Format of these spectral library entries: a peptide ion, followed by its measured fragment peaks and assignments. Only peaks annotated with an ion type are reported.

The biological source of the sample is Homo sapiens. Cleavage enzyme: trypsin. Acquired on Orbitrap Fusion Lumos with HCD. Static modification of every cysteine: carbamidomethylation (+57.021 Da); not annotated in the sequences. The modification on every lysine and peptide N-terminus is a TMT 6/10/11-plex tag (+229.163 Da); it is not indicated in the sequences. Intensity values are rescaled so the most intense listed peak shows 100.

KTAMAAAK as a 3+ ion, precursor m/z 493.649
230.170	100	tag ion
294.218	17	b1²⁺
344.743	43	b2²⁺
376.276	54	y1
380.261	95	b3²⁺
445.781	89	b4²⁺
447.313	54	y2
481.300	74	b5²⁺
487.646	7	prec-H2O³⁺
516.819	62	b6²⁺
518.351	59	y3
552.336	23	b7²⁺
587.428	12	b1
589.388	67	y4
720.428	47	y5
759.513	15	b3
791.464	19	y6
862.559	9	a4
890.551	15	b4
892.511	31	y7
961.590	18	b5
1032.623	21	b6
1103.662	12	b7
Posterior probability: 0.99

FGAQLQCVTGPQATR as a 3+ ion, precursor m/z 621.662
120.080	8	immonium F
133.042	6	immonium C(cam)
175.118	12	y1
226.118	6	int. PQ
230.169	21	tag ion
242.149	5	int. QL
276.166	3	y2
286.661	6	y5²⁺
347.203	6	y3
361.154	2	int. CVT
377.237	2	b1
434.260	10	b2
475.263	4	y4
477.303	5	a3
505.297	37	b3
550.273	3	y10-H2O²⁺
555.291	5	y5-NH3
572.315	19	y5
605.361	10	a4
612.306	4	y6-NH3
629.337	35	y6
633.356	100	b4
713.363	4	y7-NH3
718.444	7	a5
730.385	66	y7
746.439	31	b5
829.453	22	y8
874.499	21	b6
989.484	41	y9
1006.532	4	a7
1034.528	8	b7
1100.517	5	y10-NH3
1117.541	7	y10
Posterior probability: 0.99

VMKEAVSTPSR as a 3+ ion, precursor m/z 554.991
158.092	9	y1-NH3
175.118	57	y1
230.169	100	tag ion
245.124	10	y2-NH3
301.243	17	a1
329.238	25	b1
342.176	34	y3-NH3
359.204	15	y3
409.273	10	b3²⁺
460.277	7	b2
473.793	46	b4²⁺
509.312	72	b5²⁺
547.283	17	y5
548.990	31	prec-H2O³⁺
558.846	57	b6²⁺
593.356	24	b7-H2O²⁺
602.359	64	b7²⁺
643.881	31	b8-H2O²⁺
646.350	13	y6
652.885	41	b8²⁺
667.869	42	y10²⁺
717.396	53	y7
846.431	15	y8
Posterior probability: 0.99

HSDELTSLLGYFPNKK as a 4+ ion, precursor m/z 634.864
110.071	20	immonium H
120.081	24	immonium F
136.076	19	immonium Y
230.170	23	tag ion
285.148	9	b3²⁺
349.669	29	b4²⁺
367.229	6	b1
376.276	11	y1
406.212	27	b5²⁺
447.730	25	b6-H2O²⁺
456.735	10	b6²⁺
472.818	68	y4²⁺
491.246	26	b7-H2O²⁺
500.252	7	b7²⁺
546.353	30	y5²⁺
547.788	8	b8-H2O²⁺
569.288	12	b3
627.883	19	y6²⁺
656.395	100	y7²⁺
698.330	38	b4
712.936	39	y8²⁺
769.475	5	y9²⁺
769.979	6	y9²⁺ 13C
811.413	17	b5
812.992	7	y10²⁺
912.462	4	b6
944.626	16	y4
981.481	21	b7-H2O
999.493	11	b7
1094.561	5	b8-H2O
1112.574	7	b8
Posterior probability: 0.99

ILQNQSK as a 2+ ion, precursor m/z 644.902
230.170	100	tag ion
315.260	30	a1
343.255	41	b1
376.276	23	y1
428.343	3	a2
456.338	24	b2
463.307	20	y2
556.400	4	a3
573.357	4	y3-H2O
574.345	5	y3-NH3
584.398	16	b3
591.366	10	y3
635.896	5	prec-H2O²⁺
636.391	27	prec-NH3²⁺
688.386	4	y4-NH3
698.441	11	b4
705.409	27	y4
798.507	3	a5
816.445	10	y5-NH3
826.497	10	b5
833.469	20	y5
913.529	9	b6
929.526	5	y6-NH3
946.550	42	y6
Posterior probability: 0.99